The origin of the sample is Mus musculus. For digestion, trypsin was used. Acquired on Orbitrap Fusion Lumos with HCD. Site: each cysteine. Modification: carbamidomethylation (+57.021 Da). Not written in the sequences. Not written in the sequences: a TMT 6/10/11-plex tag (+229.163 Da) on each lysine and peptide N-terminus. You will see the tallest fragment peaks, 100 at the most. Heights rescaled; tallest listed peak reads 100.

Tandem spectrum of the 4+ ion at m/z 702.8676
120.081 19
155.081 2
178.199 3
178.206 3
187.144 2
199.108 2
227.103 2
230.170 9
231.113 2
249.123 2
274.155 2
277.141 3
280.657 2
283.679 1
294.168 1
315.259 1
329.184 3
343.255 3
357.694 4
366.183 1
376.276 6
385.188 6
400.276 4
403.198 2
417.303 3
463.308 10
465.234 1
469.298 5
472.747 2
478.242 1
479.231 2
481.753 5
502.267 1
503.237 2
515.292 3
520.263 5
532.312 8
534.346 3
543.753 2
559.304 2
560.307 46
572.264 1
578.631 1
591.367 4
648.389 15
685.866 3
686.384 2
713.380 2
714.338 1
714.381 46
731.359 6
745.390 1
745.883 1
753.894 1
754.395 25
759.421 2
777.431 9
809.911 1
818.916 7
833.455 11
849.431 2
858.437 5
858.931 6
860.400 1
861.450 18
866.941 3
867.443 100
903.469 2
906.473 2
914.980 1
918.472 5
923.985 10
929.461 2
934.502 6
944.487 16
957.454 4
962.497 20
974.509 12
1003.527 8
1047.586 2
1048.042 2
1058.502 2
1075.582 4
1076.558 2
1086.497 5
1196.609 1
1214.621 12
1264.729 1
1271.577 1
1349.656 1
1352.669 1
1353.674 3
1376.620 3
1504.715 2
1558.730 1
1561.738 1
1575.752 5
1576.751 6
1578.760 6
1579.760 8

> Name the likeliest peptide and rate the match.
LGCPGFTLPEHRPNPEEGGASK
Confidence: 99%

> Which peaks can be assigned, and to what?
ion	m/z
Imm-F	120.081
internal PG	155.081
internal PE-CO	199.108
internal PE	227.103
tag ion	230.170
internal FT-H2O	231.113
internal FT	249.123
internal HR	294.168
a1+	315.259
b1+	343.255
y1+	376.276
b2+	400.276
internal PGFT	403.198
y2+	463.308
y8++	502.267
internal PEHR	520.263
a3+	532.312
y3+	534.346
b3+	560.307
y14+++	578.631
y4+	591.367
y5+	648.389
y11++	685.866
a5+	686.384
b5+	714.381
internal PEHRPN	731.359
y12-H2O++	745.390
y12-NH3++	745.883
y12++	754.395
y6-H2O+	759.421
y6+	777.431
y13-H2O++	809.911
y13++	818.916
a6+	833.455
y14-H2O++	858.437
y14-NH3++	858.931
b6+	861.450
y14++	867.443
b14++	903.469
y7+	906.473
y15-H2O++	914.980
y15++	923.985
a7+	934.502
b7-H2O+	944.487
b7+	962.497
y16++	974.509
y8+	1003.527
a8+	1047.586
y17++	1048.042
b8+	1075.582
y18++	1076.558
y10-H2O+	1196.609
y10+	1214.621

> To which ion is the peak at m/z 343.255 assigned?
Assignment for m/z 343.255: b1+, i.e. the first residue (L), charge 1+.

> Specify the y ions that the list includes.
y1, y2, y3, y4, y5, y6, y7, y8, y10, y11, y12, y13, y14, y15, y16, y17 and y18.

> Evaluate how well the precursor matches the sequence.
The theoretical m/z is 702.8680, which gives an error of -0.6 ppm.

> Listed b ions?
b1, b2, b3, b5, b6, b7, b8 and b14.